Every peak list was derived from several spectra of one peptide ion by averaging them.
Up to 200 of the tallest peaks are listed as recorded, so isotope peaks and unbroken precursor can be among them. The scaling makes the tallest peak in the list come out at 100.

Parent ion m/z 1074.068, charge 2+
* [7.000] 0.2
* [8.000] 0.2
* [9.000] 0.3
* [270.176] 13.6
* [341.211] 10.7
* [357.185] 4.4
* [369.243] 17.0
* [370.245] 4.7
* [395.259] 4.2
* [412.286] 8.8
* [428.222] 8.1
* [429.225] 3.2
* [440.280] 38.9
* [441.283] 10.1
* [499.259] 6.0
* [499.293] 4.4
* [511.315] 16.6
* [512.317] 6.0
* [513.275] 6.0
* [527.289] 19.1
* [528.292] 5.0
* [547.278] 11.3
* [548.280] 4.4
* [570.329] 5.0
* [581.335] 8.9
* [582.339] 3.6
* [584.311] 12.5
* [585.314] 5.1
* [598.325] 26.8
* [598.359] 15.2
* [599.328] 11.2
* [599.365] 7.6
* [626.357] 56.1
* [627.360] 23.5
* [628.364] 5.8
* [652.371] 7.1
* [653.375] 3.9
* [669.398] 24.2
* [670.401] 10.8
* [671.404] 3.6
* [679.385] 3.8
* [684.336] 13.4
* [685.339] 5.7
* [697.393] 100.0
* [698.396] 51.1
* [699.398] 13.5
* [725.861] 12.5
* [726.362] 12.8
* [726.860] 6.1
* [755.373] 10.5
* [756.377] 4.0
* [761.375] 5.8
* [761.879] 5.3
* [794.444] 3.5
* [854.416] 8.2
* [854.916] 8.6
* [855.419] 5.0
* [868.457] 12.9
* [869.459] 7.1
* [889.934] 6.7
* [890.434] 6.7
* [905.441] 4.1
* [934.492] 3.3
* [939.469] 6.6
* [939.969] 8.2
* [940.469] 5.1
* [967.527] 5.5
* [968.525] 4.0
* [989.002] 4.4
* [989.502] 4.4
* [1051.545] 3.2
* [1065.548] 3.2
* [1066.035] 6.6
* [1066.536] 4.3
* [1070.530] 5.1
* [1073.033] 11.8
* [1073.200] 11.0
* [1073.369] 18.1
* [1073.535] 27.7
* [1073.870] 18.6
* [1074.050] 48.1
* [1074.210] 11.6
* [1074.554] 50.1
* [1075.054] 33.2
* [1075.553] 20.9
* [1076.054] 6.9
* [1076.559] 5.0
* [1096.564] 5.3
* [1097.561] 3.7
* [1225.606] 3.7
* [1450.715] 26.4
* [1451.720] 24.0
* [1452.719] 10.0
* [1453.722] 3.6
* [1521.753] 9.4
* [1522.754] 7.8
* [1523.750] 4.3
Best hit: GIVVAWAPQEEVLAHPAVGGF (99%)
Modified residues: none | Calculated monoisotopic mass: 2146.1211 Da | Bond coverage: 15 of 20 | Stretches of unproven order: G1-I2, P16-V18, G19-F21
What each peak is: 547.278: y6, 684.336: y7, 755.373: y8, 868.457: y9, 967.527: y10, 1096.564: y11, 1225.606: y12, 1450.715: y14, 725.861: y14++, 1521.753: y15, 761.375: y15++, 854.416: y16++, 889.934: y17++, 939.469: y18++, 989.002: y19++, 270.176: b3, 369.243: b4, 440.280: b5, 626.357: b6, 697.393: b7, 794.444: b8, 1051.545: b10, 934.492: b18++, 679.385: b7-H2O, 412.286: a5, 598.359: a6, 669.398: a7, 1065.548: parent-NH3++, 1074.050: parent++, 357.185: int. VAW, 428.222: int. VAWA, 370.245: b4 iso1, 429.225: int. VAWA iso1, 441.283: b5 iso1, 548.280: y6 iso1, 599.365: a6 iso1, 627.360: b6 iso1, 628.364: b6 iso2, 670.401: a7 iso1, 671.404: a7 iso2, 685.339: y7 iso1, 698.396: b7 iso1, 699.398: b7 iso2, 726.362: y14++ iso1, 726.860: y14++ iso2, 756.377: y8 iso1, 761.879: y15++ iso1, 854.916: y16++ iso1, 855.419: y16++ iso2, 869.459: y9 iso1, 890.434: y17++ iso1, 939.969: y18++ iso1, 940.469: y18++ iso2, 968.525: y10 iso1, 989.502: y19++ iso1, 1066.035: parent-NH3++ iso1, 1066.536: parent-NH3++ iso2, 1074.554: parent++ iso1, 1075.054: parent++ iso2, 1075.553: parent++ iso3, 1097.561: y11 iso1, 1451.720: y14 iso1, 1452.719: y14 iso2, 1453.722: y14 iso3, 1522.754: y15 iso1, 1523.750: y15 iso2

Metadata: The sample is from Zea mays. These are CID spectra.